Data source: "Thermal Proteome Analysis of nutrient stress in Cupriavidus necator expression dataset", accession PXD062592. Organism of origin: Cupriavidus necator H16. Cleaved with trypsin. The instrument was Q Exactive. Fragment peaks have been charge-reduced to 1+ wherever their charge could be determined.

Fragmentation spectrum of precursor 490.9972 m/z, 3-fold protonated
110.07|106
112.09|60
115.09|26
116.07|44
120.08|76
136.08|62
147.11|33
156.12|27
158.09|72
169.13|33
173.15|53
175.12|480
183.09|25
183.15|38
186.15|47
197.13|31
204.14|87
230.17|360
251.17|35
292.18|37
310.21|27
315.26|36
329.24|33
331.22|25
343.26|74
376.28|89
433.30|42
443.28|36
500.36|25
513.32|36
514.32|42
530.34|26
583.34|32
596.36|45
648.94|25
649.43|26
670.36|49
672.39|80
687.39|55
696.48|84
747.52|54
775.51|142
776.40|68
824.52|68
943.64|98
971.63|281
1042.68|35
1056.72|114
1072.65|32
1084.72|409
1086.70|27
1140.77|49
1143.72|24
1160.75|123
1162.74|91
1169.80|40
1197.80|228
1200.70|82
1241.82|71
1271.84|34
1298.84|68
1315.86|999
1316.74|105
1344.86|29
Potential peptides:
1) [+229.1629]-TSK[+229.1629]PVLLVR (99%)
PTMs: a TMT 6/10/11-plex tag on the N-terminus and a TMT 6/10/11-plex tag on K3
Calculated monoisotopic mass: 1469.9699 Da
Precursor mass error: -0.1 ppm
Bond coverage: 6 of 8
Precursor neutral mass: 1469.970 Da
Order not fixed by the main ion series: S2-K3, P4-V5
Peak assignments:
  175.12 y1+ +R
  500.36 y4+ +LLV
  696.48 y6+ +PV
  1140.77 y8+ +SK[+229.1629]
  331.22 b1+ +[+229.1629]-T
  775.51 b3+ +SK[+229.1629]
  971.63 b5+ +PV
  1084.72 b6+ +L
  1197.80 b7+ +L
  648.94 b8++ +V
  158.09 y1-NH3+
  747.52 a3+
  943.64 a5+
  1056.72 a6+
  1169.80 a7+
  310.21 int PVL
  112.09 Imm-R-NH3
  230.17 cleaved tag